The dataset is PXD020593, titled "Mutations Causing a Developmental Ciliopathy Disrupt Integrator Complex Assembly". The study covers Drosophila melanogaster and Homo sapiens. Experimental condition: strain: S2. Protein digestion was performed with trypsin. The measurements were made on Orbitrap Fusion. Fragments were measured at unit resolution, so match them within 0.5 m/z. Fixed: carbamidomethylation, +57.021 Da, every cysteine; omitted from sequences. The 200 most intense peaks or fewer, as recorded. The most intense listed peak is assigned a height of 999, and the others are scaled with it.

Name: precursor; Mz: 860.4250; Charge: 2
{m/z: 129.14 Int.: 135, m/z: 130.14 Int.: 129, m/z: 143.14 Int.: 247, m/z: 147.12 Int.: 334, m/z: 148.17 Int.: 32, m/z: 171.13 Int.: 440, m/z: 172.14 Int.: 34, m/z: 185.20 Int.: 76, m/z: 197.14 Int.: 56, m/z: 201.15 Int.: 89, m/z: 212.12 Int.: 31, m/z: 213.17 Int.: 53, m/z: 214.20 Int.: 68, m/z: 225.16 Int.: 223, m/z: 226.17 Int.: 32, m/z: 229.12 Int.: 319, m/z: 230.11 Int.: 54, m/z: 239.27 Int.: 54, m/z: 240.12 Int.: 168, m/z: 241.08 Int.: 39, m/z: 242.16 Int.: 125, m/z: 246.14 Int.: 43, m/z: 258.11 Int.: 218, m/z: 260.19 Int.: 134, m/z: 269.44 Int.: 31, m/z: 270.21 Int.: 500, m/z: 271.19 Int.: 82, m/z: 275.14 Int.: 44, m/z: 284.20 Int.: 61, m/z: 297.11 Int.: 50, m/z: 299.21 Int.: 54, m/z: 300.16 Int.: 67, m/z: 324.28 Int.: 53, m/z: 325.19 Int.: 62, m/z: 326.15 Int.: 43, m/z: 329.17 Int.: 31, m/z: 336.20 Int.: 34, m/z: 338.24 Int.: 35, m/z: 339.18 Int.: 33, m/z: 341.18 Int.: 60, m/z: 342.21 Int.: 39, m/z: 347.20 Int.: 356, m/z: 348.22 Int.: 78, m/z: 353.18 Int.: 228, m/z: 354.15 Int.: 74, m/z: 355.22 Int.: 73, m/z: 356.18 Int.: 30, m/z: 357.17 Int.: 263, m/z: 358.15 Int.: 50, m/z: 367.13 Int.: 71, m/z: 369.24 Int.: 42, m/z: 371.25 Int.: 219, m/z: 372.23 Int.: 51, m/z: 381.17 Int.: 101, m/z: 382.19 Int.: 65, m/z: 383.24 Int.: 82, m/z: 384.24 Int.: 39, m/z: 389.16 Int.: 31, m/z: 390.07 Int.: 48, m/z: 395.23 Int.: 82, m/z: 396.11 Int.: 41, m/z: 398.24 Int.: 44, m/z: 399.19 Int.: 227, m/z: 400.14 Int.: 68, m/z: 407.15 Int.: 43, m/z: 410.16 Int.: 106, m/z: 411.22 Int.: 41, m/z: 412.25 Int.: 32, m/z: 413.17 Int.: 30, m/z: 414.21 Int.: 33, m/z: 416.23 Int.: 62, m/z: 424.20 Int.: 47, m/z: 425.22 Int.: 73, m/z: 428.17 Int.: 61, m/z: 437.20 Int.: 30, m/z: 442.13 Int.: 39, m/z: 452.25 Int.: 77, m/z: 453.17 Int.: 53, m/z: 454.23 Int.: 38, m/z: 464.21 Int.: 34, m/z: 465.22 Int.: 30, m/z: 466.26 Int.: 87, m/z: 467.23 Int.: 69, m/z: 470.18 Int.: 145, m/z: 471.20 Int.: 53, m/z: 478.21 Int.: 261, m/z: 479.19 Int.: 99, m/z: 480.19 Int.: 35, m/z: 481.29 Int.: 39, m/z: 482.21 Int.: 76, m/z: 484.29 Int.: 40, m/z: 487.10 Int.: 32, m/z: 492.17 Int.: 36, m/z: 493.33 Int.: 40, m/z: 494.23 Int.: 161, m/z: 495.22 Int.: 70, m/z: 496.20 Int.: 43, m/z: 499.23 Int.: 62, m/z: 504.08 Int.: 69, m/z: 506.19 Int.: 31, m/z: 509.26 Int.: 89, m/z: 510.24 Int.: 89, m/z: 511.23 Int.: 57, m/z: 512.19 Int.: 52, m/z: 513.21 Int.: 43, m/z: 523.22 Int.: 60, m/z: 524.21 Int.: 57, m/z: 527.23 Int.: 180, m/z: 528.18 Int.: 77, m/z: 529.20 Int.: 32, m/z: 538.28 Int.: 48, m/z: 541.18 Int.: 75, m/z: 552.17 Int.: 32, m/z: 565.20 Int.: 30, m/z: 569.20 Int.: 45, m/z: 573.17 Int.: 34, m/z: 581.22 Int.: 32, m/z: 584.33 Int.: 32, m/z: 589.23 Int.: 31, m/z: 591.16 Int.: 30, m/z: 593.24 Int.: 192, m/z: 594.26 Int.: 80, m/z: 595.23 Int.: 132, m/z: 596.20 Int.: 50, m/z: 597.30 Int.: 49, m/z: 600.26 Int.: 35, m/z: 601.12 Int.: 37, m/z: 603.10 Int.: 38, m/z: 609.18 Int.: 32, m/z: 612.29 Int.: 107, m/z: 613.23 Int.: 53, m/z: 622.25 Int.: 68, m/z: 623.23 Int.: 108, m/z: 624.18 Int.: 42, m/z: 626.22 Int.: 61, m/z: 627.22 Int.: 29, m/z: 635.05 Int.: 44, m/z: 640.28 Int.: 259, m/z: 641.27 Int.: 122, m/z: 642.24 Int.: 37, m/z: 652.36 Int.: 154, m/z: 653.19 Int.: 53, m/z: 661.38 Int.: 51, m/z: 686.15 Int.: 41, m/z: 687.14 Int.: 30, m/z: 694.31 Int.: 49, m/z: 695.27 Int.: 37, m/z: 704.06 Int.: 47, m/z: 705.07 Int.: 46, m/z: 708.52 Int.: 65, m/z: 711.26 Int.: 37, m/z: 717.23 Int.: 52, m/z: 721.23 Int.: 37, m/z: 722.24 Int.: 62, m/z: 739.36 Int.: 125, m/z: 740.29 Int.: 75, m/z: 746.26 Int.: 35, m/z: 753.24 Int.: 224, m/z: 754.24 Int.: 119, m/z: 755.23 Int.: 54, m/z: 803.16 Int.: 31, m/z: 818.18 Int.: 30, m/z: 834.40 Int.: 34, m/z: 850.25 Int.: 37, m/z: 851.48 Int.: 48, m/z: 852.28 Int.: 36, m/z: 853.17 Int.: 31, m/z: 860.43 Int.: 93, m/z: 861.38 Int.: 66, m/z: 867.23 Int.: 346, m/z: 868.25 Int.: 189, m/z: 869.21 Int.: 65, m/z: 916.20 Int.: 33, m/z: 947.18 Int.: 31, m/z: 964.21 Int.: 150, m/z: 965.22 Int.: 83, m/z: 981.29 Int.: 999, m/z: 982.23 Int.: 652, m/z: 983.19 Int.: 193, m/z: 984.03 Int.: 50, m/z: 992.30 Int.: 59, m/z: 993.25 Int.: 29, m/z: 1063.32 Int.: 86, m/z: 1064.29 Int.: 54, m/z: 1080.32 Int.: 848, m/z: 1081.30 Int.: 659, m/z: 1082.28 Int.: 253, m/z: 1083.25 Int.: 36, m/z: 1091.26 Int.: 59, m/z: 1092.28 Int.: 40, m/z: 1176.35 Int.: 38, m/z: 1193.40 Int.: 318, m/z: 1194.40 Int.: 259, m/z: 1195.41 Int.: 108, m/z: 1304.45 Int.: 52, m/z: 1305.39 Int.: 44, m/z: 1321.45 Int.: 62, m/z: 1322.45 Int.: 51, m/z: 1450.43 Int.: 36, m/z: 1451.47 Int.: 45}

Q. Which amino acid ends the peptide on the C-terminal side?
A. Residue: lysine (K).

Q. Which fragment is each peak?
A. 147.12: y1; 260.19: y2; 347.20: y3; 478.21: y4; 593.24: y5; 753.24: y6; 867.23: y7; 981.29: y8; 1080.32: y9; 1193.40: y10; 171.13: b2; 270.21: b3; 399.19: b4; 527.23: b5; 640.28: b6; 739.36: b7; 129.14: y1-H2O; 1063.32: y9-NH3; 381.17: b4-H2O; 509.26: b5-H2O; 622.25: b6-H2O; 623.23: b6-NH3; 143.14: a2; 371.25: a4; 499.23: a5; 612.29: a6; 242.16: a3 or y2-H2O; 400.14: b4+i; 479.19: y4+i; 528.18: b5+i; 594.26: y5+i; 624.18: b6-NH3+i; 641.27: b6+i; 740.29: b7+i; 754.24: y6+i; 868.25: y7+i; 982.23: y8+i; 1064.29: y9-NH3+i; 1081.30: y9+i; 1194.40: y10+i

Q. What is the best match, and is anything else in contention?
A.
- GLVEQLVNNCDMSIK, 99%

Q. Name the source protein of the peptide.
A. Replication factor C subunit 3 (RfC38, Q7KLW6, Drosophila melanogaster), residues 333 to 347.